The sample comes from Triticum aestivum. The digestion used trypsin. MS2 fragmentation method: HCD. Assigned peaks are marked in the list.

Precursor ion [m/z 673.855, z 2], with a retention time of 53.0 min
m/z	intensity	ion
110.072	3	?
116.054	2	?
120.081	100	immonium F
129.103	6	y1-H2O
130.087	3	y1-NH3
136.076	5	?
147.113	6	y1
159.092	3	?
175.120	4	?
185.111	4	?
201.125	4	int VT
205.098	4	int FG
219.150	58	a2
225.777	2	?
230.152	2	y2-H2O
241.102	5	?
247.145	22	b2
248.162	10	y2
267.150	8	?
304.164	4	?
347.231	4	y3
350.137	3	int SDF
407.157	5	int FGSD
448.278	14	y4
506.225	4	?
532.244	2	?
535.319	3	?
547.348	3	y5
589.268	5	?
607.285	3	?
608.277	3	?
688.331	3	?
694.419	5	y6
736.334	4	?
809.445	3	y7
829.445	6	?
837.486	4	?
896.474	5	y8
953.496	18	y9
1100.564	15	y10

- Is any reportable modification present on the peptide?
  Nope.

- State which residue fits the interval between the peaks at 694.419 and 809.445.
  Taking the difference yields 115.026, in agreement with aspartate (D), residue mass 115.027.

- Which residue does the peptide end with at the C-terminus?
  Residue: lysine (K).

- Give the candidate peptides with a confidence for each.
  VFFGSDFVTVTK (confidence 0.99)

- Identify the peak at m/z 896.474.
  The signal at m/z 896.474 is annotated y8: the last 8 residues (SDFVTVTK), charge 1+.

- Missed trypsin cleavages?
  Missed cleavages: none.